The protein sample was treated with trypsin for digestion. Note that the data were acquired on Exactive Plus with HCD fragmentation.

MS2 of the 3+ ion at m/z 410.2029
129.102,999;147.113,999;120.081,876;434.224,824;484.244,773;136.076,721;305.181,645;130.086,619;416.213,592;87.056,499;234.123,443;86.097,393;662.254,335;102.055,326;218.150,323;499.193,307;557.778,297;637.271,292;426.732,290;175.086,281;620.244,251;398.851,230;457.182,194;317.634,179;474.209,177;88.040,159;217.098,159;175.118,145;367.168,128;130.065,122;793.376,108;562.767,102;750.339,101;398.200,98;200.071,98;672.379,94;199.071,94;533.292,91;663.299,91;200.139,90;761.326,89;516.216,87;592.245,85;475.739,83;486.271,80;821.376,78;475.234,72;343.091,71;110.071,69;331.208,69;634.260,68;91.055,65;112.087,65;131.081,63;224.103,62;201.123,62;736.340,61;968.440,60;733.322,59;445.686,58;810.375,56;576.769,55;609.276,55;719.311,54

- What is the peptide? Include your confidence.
  NFDRYVESAK (prob. 0.99)

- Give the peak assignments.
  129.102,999 [y1-18];147.113,999 [y1];120.081,876 [Imm-F];434.224,824 [y4];484.244,773 [y8^2+];136.076,721 [Imm-Y];305.181,645 [y3];130.086,619 [y1-17];416.213,592 [y4-18];87.056,499 [a1];234.123,443 [a2];86.097,393 [n/a];662.254,335 [n/a];102.055,326 [Imm-E];218.150,323 [y2];499.193,307 [n/a];557.778,297 [y9^2+];637.271,292 [n/a];426.732,290 [y7^2+];175.086,281 [n/a];620.244,251 [n/a];398.851,230 [n/a];457.182,194 [n/a];317.634,179 [n/a];474.209,177 [n/a];88.040,159 [Imm-D];217.098,159 [n/a];175.118,145 [n/a];367.168,128 [n/a];130.065,122 [n/a];793.376,108 [n/a];562.767,102 [n/a];750.339,101 [n/a];398.200,98 [n/a];200.071,98 [n/a];672.379,94 [n/a];199.071,94 [n/a];533.292,91 [y5];663.299,91 [n/a];200.139,90 [y2-18];761.326,89 [n/a];516.216,87 [b4-17];592.245,85 [n/a];475.739,83 [n/a];486.271,80 [n/a];821.376,78 [n/a];475.234,72 [n/a];343.091,71 [n/a];110.071,69 [n/a];331.208,69 [n/a];634.260,68 [n/a];91.055,65 [n/a];112.087,65 [Imm-R-17];131.081,63 [n/a];224.103,62 [n/a];201.123,62 [y2-17];736.340,61 [n/a];968.440,60 [n/a];733.322,59 [n/a];445.686,58 [n/a];810.375,56 [n/a];576.769,55 [n/a];609.276,55 [n/a];719.311,54 [n/a]

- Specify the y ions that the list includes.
  y1, y2, y3, y4, y5, y7, y8 and y9.

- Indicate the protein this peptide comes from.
  4Fe-4S ferredoxin, iron-sulfur binding protein (Moth_1194, Q2RJ81), residues 777 to 786; it is shared, with other genes numbering 2.

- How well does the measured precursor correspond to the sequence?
  The error is -1.2 ppm relative to the theoretical m/z of 410.2034.

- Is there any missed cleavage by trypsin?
  Missed cleavages: 1; C-terminal to R4.